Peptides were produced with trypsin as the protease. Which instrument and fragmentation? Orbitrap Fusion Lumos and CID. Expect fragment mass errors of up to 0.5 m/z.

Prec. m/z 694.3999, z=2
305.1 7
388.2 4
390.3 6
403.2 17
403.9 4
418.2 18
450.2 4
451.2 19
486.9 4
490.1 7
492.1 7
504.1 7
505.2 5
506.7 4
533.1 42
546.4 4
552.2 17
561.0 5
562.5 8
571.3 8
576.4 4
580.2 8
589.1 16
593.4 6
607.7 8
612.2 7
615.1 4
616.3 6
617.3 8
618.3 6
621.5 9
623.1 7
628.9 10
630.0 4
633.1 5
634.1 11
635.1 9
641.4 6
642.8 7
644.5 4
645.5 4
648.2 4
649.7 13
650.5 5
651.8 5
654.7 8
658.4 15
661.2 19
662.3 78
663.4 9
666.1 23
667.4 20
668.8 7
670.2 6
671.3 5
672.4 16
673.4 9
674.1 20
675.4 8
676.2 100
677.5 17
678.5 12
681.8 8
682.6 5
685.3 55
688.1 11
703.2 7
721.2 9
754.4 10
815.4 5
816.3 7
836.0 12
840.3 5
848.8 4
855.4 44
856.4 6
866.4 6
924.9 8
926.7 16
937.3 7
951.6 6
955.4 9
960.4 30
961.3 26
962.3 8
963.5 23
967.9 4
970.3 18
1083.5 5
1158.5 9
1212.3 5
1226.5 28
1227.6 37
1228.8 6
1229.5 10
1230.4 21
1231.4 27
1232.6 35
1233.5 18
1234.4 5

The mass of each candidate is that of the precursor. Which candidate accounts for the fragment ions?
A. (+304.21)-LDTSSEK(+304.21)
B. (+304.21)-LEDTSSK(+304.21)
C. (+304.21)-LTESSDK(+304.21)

A. Number of matched b and y ions: 11 for A, 5 for B and 5 for C.

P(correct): 98%
Annotation:
451.2: y1+
580.2: y2+
667.4: y3+
754.4: y4+
855.4: y5+
970.3: y6+
418.2: b1+
533.1: b2+
634.1: b3+
721.2: b4+
937.3: b6+
616.3: b3-H2O+
390.3: a1+
685.3: p-H2O++
856.4: y5+ M+1